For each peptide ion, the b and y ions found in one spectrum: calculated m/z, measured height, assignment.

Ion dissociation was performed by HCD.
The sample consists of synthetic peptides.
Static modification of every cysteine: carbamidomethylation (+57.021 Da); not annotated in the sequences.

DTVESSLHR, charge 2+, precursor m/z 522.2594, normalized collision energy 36
#1 175.119	505 y1
#2 217.082	336 b2
#3 300.167	16 y5++
#4 312.178	128 y2
#5 316.150	58 b3
#6 364.688	15 y6++
#7 414.222	48 y7++
#8 425.262	121 y3
#9 445.193	13 b4
#10 512.294	289 y4
#11 599.326	983 y5
#12 728.369	999 y6
#13 827.437	401 y7
#14 869.400	28 b8

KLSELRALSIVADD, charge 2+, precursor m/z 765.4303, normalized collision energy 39
#1 134.045	455 y1
#2 242.186	252 b2
#3 249.072	999 y2
#4 320.109	186 y3
#5 329.218	38 b3
#6 399.745	35 b7++
#7 419.177	33 y4
#8 456.287	138 b8++
#9 458.261	64 b4
#10 499.803	838 b9++
#11 556.345	306 b10++
#12 571.345	36 b5
#13 605.880	65 b11++
#14 641.398	36 b12++
#15 727.446	211 b6
#16 798.483	165 b7
#17 911.567	178 b8
#18 959.516	80 y9
#19 998.599	910 b9
#20 1072.600	164 y10
#21 1111.683	712 b10
#22 1201.642	47 y11
#23 1210.752	166 b11
#24 1281.789	59 b12
#25 1288.674	326 y12
#26 1401.758	92 y13

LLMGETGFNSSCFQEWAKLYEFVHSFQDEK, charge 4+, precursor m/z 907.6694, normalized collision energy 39
#1 147.113	245 y1
#2 227.175	999 b2
#3 276.155	240 y2
#4 391.182	191 y3
#5 415.237	44 b4
#6 445.704	83 y7++
#7 519.241	126 y4
#8 666.309	243 y5
#9 753.341	473 y6
#10 890.400	480 y7
#11 989.469	123 y8
#12 1136.537	136 y9
#13 1137.525	102 b11
#14 1265.580	81 y10
#15 1428.643	150 y11
#16 1541.727	115 y12
#17 1542.695	129 y25++

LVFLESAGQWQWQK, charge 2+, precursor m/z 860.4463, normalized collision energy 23
#1 147.113	357 y1
#2 213.160	317 b2
#3 275.171	157 y2
#4 360.228	458 b3
#5 461.251	466 y3
#6 473.312	203 b4
#7 589.309	290 y4
#8 602.355	174 b5
#9 754.370	638 y12++
#10 760.424	227 b7
#11 775.389	257 y5
#12 903.447	231 y6
#13 960.469	999 y7
#14 1031.506	434 y8
#15 1118.538	683 y9
#16 1131.583	182 b10
#17 1247.580	492 y10
#18 1259.642	192 b11